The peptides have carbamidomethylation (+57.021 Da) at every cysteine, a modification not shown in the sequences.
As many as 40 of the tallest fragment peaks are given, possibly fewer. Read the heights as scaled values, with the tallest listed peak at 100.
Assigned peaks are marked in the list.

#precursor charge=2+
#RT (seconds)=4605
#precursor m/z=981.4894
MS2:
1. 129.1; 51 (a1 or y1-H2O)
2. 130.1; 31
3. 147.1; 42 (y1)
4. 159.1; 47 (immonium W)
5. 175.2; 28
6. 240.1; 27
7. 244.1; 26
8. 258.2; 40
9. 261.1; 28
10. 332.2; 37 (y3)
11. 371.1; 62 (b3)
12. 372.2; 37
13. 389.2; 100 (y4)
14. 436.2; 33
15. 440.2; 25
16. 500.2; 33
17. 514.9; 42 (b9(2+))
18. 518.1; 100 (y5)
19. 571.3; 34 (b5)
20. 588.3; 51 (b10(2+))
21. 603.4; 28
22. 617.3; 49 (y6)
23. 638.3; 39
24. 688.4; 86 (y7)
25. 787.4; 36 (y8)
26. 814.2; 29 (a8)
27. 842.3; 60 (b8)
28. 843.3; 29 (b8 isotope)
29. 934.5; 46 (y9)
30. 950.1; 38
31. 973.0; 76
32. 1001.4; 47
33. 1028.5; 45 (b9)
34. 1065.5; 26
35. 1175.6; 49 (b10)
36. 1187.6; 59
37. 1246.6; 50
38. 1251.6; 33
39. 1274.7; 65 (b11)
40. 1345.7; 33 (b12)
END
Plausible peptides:
1. RVDAEEAAWFVAVEGGQK - 0.99
Modified residues: none
Theoretical neutral mass: 1960.9643 Da
Intensity explained: 61%
Bond coverage: 11 of 17
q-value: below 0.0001
Order not shown by the fragments: R1-D3, A4-E5, E6-A8, G16-Q17

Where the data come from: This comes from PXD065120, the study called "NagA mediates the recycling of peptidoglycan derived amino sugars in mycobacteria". Source species: Mycolicibacterium smegmatis. Sample conditions: material: whole cells; medium: Middlebrook 7H9; time: mid-exponential phase (OD600 0.8); genotype: wild type. The proteins underwent trypsin digestion. Acquisition instrument: Orbitrap Fusion. Low-resolution MS/MS; allow 0.5 m/z on fragment masses.